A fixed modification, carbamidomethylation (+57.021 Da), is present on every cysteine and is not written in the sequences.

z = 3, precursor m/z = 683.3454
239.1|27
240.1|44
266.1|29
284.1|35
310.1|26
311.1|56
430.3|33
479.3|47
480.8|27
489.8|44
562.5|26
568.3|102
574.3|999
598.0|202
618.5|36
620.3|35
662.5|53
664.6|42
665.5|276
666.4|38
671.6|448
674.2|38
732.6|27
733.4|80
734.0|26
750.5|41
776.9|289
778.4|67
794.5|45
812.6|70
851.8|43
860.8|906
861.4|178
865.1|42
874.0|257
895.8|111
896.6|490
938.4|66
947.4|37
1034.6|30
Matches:
#1 QQAPASTQTTQQASAK(+8)EEK(+8): 99%
Mods: a heavy SILAC label on K16 and a heavy SILAC label on K19
Formula: C70[13C]12H138N22[15N]4O34
Calculated monoisotopic mass: 2047.0153 Da
Share of listed intensity explained: 75%
Source protein: Dihydrolipoyllysine-residue succinyltransferase component of 2-oxoglutarate dehydrogenase complex (sucB, A0A0H3K835)
Taxon: Staphylococcus aureus
Order not shown by the fragments: P4-A5, T7-T9, K16-E17
Ions assigned:
239.1|27 b2-H2O
240.1|44 b2-NH3
266.1|29 ?
284.1|35 y2
310.1|26 b3-H2O
311.1|56 ?
430.3|33 ?
479.3|47 ?
480.8|27 ?
489.8|44 ?
562.5|26 ?
568.3|102 y10 2+
574.3|999 y16 3+
598.0|202 y17 3+
618.5|36 ?
620.3|35 y5
662.5|53 ?
664.6|42 ?
665.5|276 ?
666.4|38 ?
671.6|448 b13 2+
674.2|38 ?
732.6|27 ?
733.4|80 y13 2+
734.0|26 ?
750.5|41 b15 2+
776.9|289 y14 2+
778.4|67 y7
794.5|45 ?
812.6|70 ?
851.8|43 ?
860.8|906 y16 2+
861.4|178 ?
865.1|42 ?
874.0|257 b17-H2O 2+
895.8|111 ?
896.6|490 y17 2+
938.4|66 ?
947.4|37 b18 2+
1034.6|30 y9

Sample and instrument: Sample: Staphylococcus aureus subsp. aureus str. Newman. Sample conditions: strain: Newman; material: cells; medium: chemically defined medium without methionine; treatment: methionine addition after methionine deprivation; dose: 10 mM methionine. The protease used was trypsin. Fragment m/z values are accurate only to about 0.5.